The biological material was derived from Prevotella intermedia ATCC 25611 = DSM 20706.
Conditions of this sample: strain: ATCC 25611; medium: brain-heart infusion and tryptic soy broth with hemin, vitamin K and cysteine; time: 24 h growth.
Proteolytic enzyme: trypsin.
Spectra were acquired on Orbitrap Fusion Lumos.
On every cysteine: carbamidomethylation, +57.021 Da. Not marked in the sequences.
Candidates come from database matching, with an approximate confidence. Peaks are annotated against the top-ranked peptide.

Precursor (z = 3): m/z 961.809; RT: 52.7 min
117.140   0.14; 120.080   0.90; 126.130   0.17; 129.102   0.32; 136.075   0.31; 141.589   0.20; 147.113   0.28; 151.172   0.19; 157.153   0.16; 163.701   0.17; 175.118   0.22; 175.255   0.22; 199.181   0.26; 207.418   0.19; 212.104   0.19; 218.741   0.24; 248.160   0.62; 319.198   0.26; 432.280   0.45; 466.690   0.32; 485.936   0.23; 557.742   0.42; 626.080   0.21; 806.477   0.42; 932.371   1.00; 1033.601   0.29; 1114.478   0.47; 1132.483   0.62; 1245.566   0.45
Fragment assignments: y1+ +K (147.113), y2+ +T (248.160), y3+ +A (319.198), y4+ +L (432.280), y7+ +NFI (806.477), y9+ +NL (1033.601), b8+ (932.371), b8++ (466.690), b10+ +VT (1132.483), b11+ +L (1245.566), y1-H2O+ (129.102), b10-H2O+ (1114.478), b10-H2O++ (557.742), imm(F) (120.080)
Ranked matches:
- DRSTDQNDVTLFSGADQNLNFILATK (0.90)
Modifications: none | Chemical formula: C123H195N35O45 | Calculated monoisotopic mass: 2882.4046 Da | Intensity explained: 69% | Cleavages seen: 9 of 25 | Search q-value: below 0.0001 | From protein: Membrane protein insertase YidC (yidC, A0A2D3L8E2) | Protein's organism: Prevotella intermedia | Neutral mass: 2882.405 Da | Order not shown by the fragments: D1-D8, V9-T10, F12-Q17, N18-L19, N20-I22